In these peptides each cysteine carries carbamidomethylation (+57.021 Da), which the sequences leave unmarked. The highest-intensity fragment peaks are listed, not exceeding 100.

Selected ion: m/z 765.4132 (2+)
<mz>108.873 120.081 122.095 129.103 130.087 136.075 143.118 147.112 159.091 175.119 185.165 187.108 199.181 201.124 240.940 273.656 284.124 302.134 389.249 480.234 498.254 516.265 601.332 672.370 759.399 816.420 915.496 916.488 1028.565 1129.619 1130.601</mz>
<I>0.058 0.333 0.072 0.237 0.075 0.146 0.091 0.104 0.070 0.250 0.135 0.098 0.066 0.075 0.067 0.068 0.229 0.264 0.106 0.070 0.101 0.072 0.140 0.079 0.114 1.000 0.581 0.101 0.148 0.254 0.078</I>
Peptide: VSDVTLVGSAPDITR (firm, 99%)
PTMs: none; Intensity explained: 63%; Neutral mass: 1528.812 Da; Order not fixed by the main ion series: V1-S2, P11-D12, I13-T14
Ion assignments: 175.119 (y1); 389.249 (y3); 601.332 (y5); 672.370 (y6); 759.399 (y7); 816.420 (y8); 915.496 (y9); 1028.565 (y10); 1129.619 (y11); 187.108 (b2); 302.134 (b3); 284.124 (b3-18); 201.124 (internal-VT)

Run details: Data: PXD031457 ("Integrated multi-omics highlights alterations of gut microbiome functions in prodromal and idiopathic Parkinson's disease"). Proteolysis: trypsin. MS/MS acquired on Q Exactive HF.